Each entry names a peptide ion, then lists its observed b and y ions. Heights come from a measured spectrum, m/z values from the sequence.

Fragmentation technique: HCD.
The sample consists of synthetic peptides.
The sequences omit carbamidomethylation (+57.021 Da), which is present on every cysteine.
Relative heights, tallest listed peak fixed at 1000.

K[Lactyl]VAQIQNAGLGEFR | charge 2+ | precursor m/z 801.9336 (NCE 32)
175.119, int 246 "y1"; 300.192, int 694 "b2"; 322.187, int 320 "y2"; 371.229, int 487 "b3"
375.201, int 16 "y7++"; 451.230, int 39 "y3"; 496.251, int 41 "y9++"; 499.287, int 269 "b4"
508.251, int 256 "y4"; 552.793, int 23 "y10++"; 612.372, int 121 "b5"; 616.823, int 2 "y11++"
621.336, int 86 "y5"; 652.341, int 27 "y12++"; 678.357, int 361 "y6"; 740.430, int 21 "b6"
749.394, int 259 "y7"; 854.473, int 7 "b7"; 863.437, int 541 "y8"; 925.510, int 22 "b8"
982.532, int 18 "b9"; 991.496, int 922 "y9"; 1104.580, int 612 "y10"; 1232.638, int 355 "y11"
1303.675, int 1000 "y12"; 1402.744, int 85 "y13"

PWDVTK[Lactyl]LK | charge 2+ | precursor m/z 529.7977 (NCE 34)
147.113, int 176 "y1"; 260.197, int 134 "y2"; 284.139, int 354 "b2"; 399.166, int 264 "b3"
400.203, int 22 "b6++"; 460.313, int 188 "y3"; 561.361, int 314 "y4"; 599.282, int 46 "b5"
660.429, int 253 "y5"; 775.456, int 1000 "y6"; 912.483, int 28 "b7"; 961.535, int 660 "y7"

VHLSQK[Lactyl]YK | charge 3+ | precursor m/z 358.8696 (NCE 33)
147.113, int 385 "y1"; 155.592, int 8 "y2++"; 219.129, int 4 "b4++"; 237.135, int 1000 "b2"
255.650, int 11 "y3++"; 310.176, int 454 "y2"; 350.219, int 554 "b3"; 437.251, int 63 "b4"
510.292, int 203 "y3"; 565.309, int 39 "b5"; 725.383, int 10 "y5"

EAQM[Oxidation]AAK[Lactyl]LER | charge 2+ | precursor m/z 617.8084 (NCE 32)
175.119, int 632 "y1"; 201.087, int 103 "b2"; 304.162, int 344 "y2"; 329.146, int 213 "b3"
380.222, int 10 "y6++"; 417.246, int 486 "y3"; 453.739, int 114 "y7++"; 476.181, int 43 "b4"
517.769, int 48 "y8++"; 547.218, int 24 "b5"; 553.287, int 34 "y9++"; 688.399, int 797 "y5"
759.436, int 1000 "y6"; 818.371, int 9 "b7"; 906.471, int 512 "y7"; 931.455, int 4 "b8"
1034.530, int 85 "y8"; 1105.567, int 7 "y9"

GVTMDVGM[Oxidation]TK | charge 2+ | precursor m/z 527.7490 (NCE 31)
147.113, int 201 "y1"; 157.097, int 1000 "b2"; 248.160, int 61 "y2"; 258.145, int 414 "b3"
395.196, int 57 "y3"; 399.180, int 48 "y7++"; 449.704, int 46 "y8++"; 452.217, int 334 "y4"
499.238, int 10 "y9++"; 504.212, int 9 "b5"; 551.286, int 308 "y5"; 660.302, int 4 "b7"
666.313, int 745 "y6"; 797.353, int 247 "y7"; 807.338, int 7 "b8"; 898.401, int 340 "y8"

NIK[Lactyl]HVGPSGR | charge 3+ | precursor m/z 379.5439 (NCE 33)
175.119, int 279 "y1"; 208.616, int 83 "y4++"; 232.140, int 38 "y2"; 319.172, int 166 "y3"
355.191, int 152 "y7++"; 416.225, int 303 "y4"; 428.250, int 26 "b3"; 455.249, int 126 "y8++"
473.247, int 1000 "y5"; 572.315, int 705 "y6"; 709.374, int 173 "y7"

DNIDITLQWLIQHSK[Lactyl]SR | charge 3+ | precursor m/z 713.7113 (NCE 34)
175.119, int 283 "y1"; 230.077, int 1000 "b2"; 262.151, int 65 "y2"; 343.161, int 119 "b3"
458.188, int 123 "b4"; 462.267, int 61 "y3"; 464.254, int 36 "y7++"; 549.299, int 223 "y4"
613.836, int 135 "y9++"; 677.865, int 94 "y10++"; 686.358, int 366 "y5"; 734.407, int 122 "y11++"
784.931, int 199 "y12++"; 814.417, int 431 "y6"; 841.473, int 46 "y13++"; 898.986, int 161 "y14++"
913.463, int 44 "b8"; 927.501, int 610 "y7"; 1040.585, int 423 "y8"; 1226.664, int 417 "y9"
1354.723, int 167 "y10"; 1467.807, int 57 "y11"

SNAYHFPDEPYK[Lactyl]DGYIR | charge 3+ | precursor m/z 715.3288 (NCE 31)
175.119, int 629 "y1"; 202.082, int 421 "b2"; 273.119, int 162 "b3"; 288.203, int 516 "y2"
360.659, int 24 "b6++"; 412.219, int 81 "y6++"; 436.183, int 22 "b4"; 493.751, int 43 "y7++"
508.288, int 750 "y4"; 531.220, int 43 "b9++"; 542.277, int 506 "y8++"; 573.242, int 268 "b5"
579.746, int 14 "b10++"; 623.315, int 1000 "y5"; 664.312, int 6 "y10++"; 712.838, int 52 "y11++"
720.310, int 539 "b6"; 817.363, int 56 "b7"; 818.849, int 8 "b13++"; 823.431, int 799 "y6"
854.902, int 28 "y13++"; 932.390, int 142 "b8"; 936.434, int 6 "y14++"; 985.434, int 5 "b16++"
986.494, int 472 "y7"; 1061.432, int 441 "b9"; 1083.547, int 417 "y8"; 1321.548, int 30 "b11"
1424.669, int 67 "y11"; 1521.664, int 3 "b12"

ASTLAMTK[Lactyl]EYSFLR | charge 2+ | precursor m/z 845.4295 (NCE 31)
159.076, int 427 "b2"; 175.119, int 446 "y1"; 260.124, int 338 "b3"; 288.203, int 193 "y2"
373.208, int 452 "b4"; 435.271, int 201 "y3"; 444.245, int 296 "b5"; 507.766, int 41 "y7++"
522.303, int 358 "y4"; 558.290, int 90 "y8++"; 623.810, int 49 "y9++"; 628.297, int 36 "b11++"
676.333, int 42 "b7"; 685.367, int 500 "y5"; 715.871, int 30 "y11++"; 766.395, int 8 "y12++"
814.409, int 577 "y6"; 876.450, int 5 "b8"; 1005.492, int 26 "b9"; 1014.525, int 601 "y7"
1115.573, int 988 "y8"; 1168.555, int 6 "b10"; 1246.614, int 1000 "y9"; 1317.651, int 984 "y10"
1430.735, int 184 "y11"; 1531.782, int 16 "y12"

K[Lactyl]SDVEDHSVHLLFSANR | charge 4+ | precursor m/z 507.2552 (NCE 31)
175.119, int 441 "y1"; 224.119, int 14 "y4++"; 288.155, int 67 "b2"; 289.162, int 38 "y2"
297.653, int 71 "y5++"; 360.199, int 190 "y3"; 373.664, int 43 "b6++"; 402.851, int 52 "b10+++"
403.182, int 218 "b3"; 410.737, int 21 "y7++"; 440.546, int 49 "b11+++"; 442.193, int 56 "b7++"
447.231, int 685 "y4"; 478.240, int 36 "b12+++"; 479.267, int 75 "y8++"; 485.709, int 61 "b8++"
502.251, int 97 "b4"; 527.263, int 45 "b13+++"; 535.243, int 56 "b9++"; 556.274, int 192 "b14+++"
572.317, int 45 "y10++"; 594.299, int 1000 "y5"; 603.773, int 770 "b10++"; 609.299, int 255 "y16+++"
631.293, int 4 "b5"; 640.847, int 49 "y11++"; 660.315, int 160 "b11++"; 698.360, int 66 "y12++"
707.383, int 480 "y6"; 716.857, int 7 "b12++"; 746.320, int 4 "b6"; 762.881, int 133 "y13++"
812.416, int 12 "y14++"; 820.468, int 67 "y7"; 833.907, int 233 "b14++"; 970.411, int 20 "b8"
1069.480, int 158 "b9"; 1206.539, int 9 "b10"

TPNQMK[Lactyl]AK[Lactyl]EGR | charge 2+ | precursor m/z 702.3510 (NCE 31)
175.119, int 189 "y1"; 199.108, int 508 "b2"; 232.140, int 530 "y2"; 313.151, int 105 "b3"
316.672, int 5 "y5++"; 361.183, int 382 "y3"; 416.730, int 24 "y6++"; 441.209, int 341 "b4"
482.250, int 52 "y7++"; 522.263, int 5 "b8++"; 546.279, int 57 "y8++"; 561.299, int 427 "y4"
572.250, int 161 "b5"; 586.784, int 22 "b9++"; 603.301, int 171 "y9++"; 632.336, int 799 "y5"
651.827, int 1000 "y10++"; 772.366, int 95 "b6"; 832.452, int 939 "y6"; 843.403, int 60 "b7"
963.493, int 953 "y7"; 1043.519, int 26 "b8"; 1091.551, int 511 "y8"; 1172.562, int 34 "b9"
1205.594, int 492 "y9"; 1302.647, int 26 "y10"

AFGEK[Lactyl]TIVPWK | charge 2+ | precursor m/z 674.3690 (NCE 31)
147.113, int 874 "y1"; 219.113, int 252 "b2"; 276.134, int 64 "b3"; 333.192, int 133 "y2"
405.177, int 34 "b4"; 430.245, int 1000 "y3"; 472.284, int 82 "y7++"; 508.277, int 30 "b9++"
529.313, int 279 "y4"; 638.850, int 15 "y10++"; 642.397, int 52 "y5"; 706.341, int 26 "b6"
743.445, int 169 "y6"; 819.425, int 2 "b7"; 918.493, int 254 "b8"; 943.561, int 151 "y7"
1015.546, int 19 "b9"; 1072.604, int 11 "y8"; 1129.625, int 170 "y9"

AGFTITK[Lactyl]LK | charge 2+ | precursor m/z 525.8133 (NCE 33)
147.113, int 215 "y1"; 260.197, int 392 "y2"; 377.182, int 469 "b4"; 460.313, int 392 "y3"
490.266, int 94 "b5"; 561.361, int 856 "y4"; 591.314, int 23 "b6"; 674.445, int 1000 "y5"

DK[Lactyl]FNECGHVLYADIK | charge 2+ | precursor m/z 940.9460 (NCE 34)
147.113, int 620 "y1"; 260.197, int 963 "y2"; 316.150, int 1000 "b2"; 375.224, int 200 "y3"
446.261, int 284 "y4"; 463.219, int 433 "b3"; 609.324, int 307 "y5"; 706.304, int 107 "b5"
722.408, int 365 "y6"; 821.477, int 175 "y7"; 958.536, int 93 "y8"; 1015.557, int 217 "y9"